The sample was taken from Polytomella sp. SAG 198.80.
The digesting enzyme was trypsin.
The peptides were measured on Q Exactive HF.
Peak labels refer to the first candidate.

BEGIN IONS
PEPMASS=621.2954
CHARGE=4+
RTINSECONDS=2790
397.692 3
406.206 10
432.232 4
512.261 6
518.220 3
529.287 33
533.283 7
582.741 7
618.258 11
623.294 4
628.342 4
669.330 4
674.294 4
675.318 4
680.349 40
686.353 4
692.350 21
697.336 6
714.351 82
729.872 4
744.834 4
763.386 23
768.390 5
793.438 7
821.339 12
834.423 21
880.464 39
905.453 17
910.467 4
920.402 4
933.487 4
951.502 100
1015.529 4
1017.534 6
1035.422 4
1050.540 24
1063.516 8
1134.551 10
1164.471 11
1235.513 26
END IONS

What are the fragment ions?
m/z 432.232: y3
m/z 529.287: y4
m/z 692.350: y5
m/z 763.386: y6
m/z 834.423: y7
m/z 905.453: y8
m/z 1063.516: y10
m/z 1134.551: y11
m/z 821.339: b8
m/z 920.402: b9
m/z 1035.422: b10
m/z 518.220: b10^2
m/z 1164.471: b11
m/z 582.741: b11^2
m/z 1235.513: b12
m/z 618.258: b12^2
m/z 512.261: y4-NH3
m/z 675.318: y5-NH3
m/z 674.294: b7-H2O
m/z 744.834: b15-H2O^2

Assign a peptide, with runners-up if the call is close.
APHSPDSEVDEAIASAAAAYPAWR
Confidence in the match: high

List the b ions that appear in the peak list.
b8, b9, b10, b11 and b12.